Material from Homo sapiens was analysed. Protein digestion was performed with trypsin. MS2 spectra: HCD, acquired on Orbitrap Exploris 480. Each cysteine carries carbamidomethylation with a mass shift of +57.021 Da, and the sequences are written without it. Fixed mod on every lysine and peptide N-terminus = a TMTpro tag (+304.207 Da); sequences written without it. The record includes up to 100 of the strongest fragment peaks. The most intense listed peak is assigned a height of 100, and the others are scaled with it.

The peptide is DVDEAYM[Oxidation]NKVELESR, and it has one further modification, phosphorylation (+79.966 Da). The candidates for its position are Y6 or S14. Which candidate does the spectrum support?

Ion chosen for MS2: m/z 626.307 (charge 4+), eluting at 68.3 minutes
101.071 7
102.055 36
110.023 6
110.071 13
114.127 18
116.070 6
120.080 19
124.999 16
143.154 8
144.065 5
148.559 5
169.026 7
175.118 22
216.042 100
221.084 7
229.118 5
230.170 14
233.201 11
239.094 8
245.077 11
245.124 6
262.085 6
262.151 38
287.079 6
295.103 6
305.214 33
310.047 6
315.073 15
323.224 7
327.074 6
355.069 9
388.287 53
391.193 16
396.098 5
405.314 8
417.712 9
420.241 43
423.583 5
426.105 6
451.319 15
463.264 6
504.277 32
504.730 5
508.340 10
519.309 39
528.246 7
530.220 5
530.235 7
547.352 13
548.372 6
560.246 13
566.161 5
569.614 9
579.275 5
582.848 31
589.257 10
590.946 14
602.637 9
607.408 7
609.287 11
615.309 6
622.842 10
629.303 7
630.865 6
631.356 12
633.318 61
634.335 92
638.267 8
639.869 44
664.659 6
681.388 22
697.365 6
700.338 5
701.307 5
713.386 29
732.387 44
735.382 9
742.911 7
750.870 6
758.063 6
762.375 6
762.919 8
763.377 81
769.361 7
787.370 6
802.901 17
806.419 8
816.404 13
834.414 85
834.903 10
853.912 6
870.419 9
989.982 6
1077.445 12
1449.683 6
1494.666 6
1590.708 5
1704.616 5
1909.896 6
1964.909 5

The fragment evidence, y5 at 633.318, y8(2+) at 639.869 and y6 at 732.387, agrees with Y6 but not with S14. Modified at Y6: DVDEAY[Phospho]M[Oxidation]NKVELESR.

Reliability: 0.99
Assigned peaks:
216.04  imm. Y(ph)
634.34  b3
834.41  b5
763.38  b4
633.32  y5
732.39  y6
639.87  y8(2+)
420.24  b1
519.31  b2
262.15  y2
102.06  imm. E
305.21  intact tag
504.28  y4
582.85  y7(2+)
713.39  y9(2+)
681.39  y9-64(2+)
175.12  y1
802.90  y10-64(2+)
391.19  y3
315.07  int AY[Phospho]
816.40  b5-18
547.35  int NK
1077.45  b6
631.36  y8-17(2+)
245.08  int DE
834.90  y10(2+)
870.42  y11(2+)
735.38  a4
806.42  a5
630.87  y8-18(2+)
245.12  y2-17
615.31  y5-18
287.08  int AY[Phospho]-28
262.09  int M[Oxidation]N
229.12  int VE